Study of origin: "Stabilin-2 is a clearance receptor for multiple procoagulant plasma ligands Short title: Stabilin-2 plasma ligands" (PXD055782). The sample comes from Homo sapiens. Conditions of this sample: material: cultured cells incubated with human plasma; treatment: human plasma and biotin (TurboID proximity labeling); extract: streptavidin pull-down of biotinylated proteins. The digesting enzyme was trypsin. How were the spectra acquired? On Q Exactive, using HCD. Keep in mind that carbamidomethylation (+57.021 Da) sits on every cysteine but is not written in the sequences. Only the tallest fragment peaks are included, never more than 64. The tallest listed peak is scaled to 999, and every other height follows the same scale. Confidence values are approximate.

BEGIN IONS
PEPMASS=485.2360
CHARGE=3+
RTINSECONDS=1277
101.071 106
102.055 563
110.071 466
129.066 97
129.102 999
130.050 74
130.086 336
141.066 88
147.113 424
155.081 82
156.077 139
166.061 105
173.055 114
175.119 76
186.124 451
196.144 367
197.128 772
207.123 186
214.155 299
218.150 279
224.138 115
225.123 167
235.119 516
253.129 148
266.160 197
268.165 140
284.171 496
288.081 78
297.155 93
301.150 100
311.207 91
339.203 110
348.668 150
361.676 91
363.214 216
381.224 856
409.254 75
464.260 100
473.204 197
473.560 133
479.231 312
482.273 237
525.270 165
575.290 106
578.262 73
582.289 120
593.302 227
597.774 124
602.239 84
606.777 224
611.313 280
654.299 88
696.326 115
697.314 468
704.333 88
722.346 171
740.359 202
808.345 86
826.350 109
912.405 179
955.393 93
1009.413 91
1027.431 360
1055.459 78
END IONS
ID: QLGKN[Deamidated]GDEETPHK (99%)
Mods: deamidation on N5
Molecular formula: C60H96N18O24
Theoretical neutral mass: 1452.6845 Da
Bond coverage: 10 of 12
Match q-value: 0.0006
Observed mass: 1452.686 Da
Stretches of unproven order: Q1-L2, G6-D7
Ions assigned:
mz,ion
129.10,y1-H2O
381.22,y3
102.06,immonium E
235.12,int. PH
284.17,y2
697.31,b7-NH3
110.07,immonium H
186.12,int. GK
147.11,y1
1027.43,y9
130.09,y1-NH3
479.23,p-H2O+++
214.16,a2
611.31,y5
482.27,y4
593.30,y5-H2O
606.78,y11++
363.21,y3-H2O
740.36,y6
266.16,y2-H2O
207.12,int. PH-CO
912.41,y8
722.35,y6-H2O
225.12,b2-NH3
525.27,b5-NH3
348.67,b7-H2O++
597.77,y11-H2O++
582.29,b6-NH3
224.14,b2-H2O
696.33,b7-H2O
173.06,int. N[Deamidated]G
826.35,b8-NH3
101.07,a1
301.15,int. GKN[Deamidated]
464.26,y4-H2O
297.16,y5-H2O++
955.39,b9-NH3
1009.41,y9-H2O
361.68,y6-H2O++
654.30,b12++
288.08,int. N[Deamidated]GD
1055.46,b10-H2O
409.25,b4-H2O
578.26,y10++